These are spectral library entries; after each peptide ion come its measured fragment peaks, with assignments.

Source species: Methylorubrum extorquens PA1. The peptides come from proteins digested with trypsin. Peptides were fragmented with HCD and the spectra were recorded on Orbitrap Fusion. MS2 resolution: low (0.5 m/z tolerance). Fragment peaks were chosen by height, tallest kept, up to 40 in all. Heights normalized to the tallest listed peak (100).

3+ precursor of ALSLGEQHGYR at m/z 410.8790
110.24	10%
129.15	29%
130.23	9%
147.10	9%
157.11	99% a2 or y1-H2O
158.10	14%
173.09	69%
175.05	13% y1
183.21	16%
185.12	18% b2
186.99	14%
201.10	100%
202.19	13%
226.15	23%
229.02	14%
258.22	10%
322.09	36%
376.14	10%
377.04	11%
395.17	34% y3
407.01	9%
423.79	56% y7 2+
432.11	15%
476.29	16%
480.24	22% y8 2+
514.88	17% y9-H2O 2+
523.69	31% y9 2+
527.97	9%
532.32	32% y4
591.39	19%
592.29	18%
647.71	10%
656.58	11%
660.32	14% y5
661.36	11%
720.43	9%
829.51	28%
830.55	17%
846.38	32% y7
847.54	13% y7 13C
Probability: 99%

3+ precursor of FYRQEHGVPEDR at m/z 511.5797
110.30	10%
120.17	18% imm. F
166.10	6%
175.13	35% y1
258.87	28% y4 2+
290.09	23% y2
291.11	9%
386.39	8%
405.18	14% y7 2+
408.28	7% y10 3+
417.33	76%
431.35	32% b6 2+
437.33	10%
445.95	39%
450.42	7%
459.68	80% b7 2+
460.29	67%
487.82	8%
490.30	7%
495.53	38%
499.17	12% y4-NH3
506.06	20%
509.49	41% b8 2+
516.24	100% y4
517.25	41% y4 13C
566.77	36%
567.62	8%
611.72	7% y10 2+
612.40	7%
615.35	10% y5
622.50	20% b10 2+
630.86	11%
672.35	38% y6
673.36	20% y6 13C
680.29	10% b11 2+
688.52	9%
693.45	7% y11 2+
697.46	10%
716.98	8%
724.37	22% b5
Probability: 99%

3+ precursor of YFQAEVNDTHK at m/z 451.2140
110.18	8% imm. H
120.27	58% imm. F
129.11	13% y1-H2O
130.18	12%
136.19	100% imm. Y
137.17	7%
147.14	10% y1
159.05	18%
165.12	6%
175.20	7%
183.11	9%
201.07	9%
239.08	7%
259.14	6%
266.04	8%
276.10	19%
283.19	43% a2
284.16	21% y2
311.11	9% b2
312.13	8%
347.08	7%
357.08	7% y6 2+
385.21	17% y3
412.85	8% y7-H2O 2+
439.20	15% b3
482.23	7%
500.16	13% y4
503.19	12%
503.99	6%
512.26	17% y9-H2O 2+
513.07	17%
567.30	8%
591.21	7%
597.26	12% y5-NH3
614.35	23% y5
639.19	7% b5
713.40	16% y6
714.25	10% y6 13C
842.46	9% y7
913.60	8%
Probability: 99%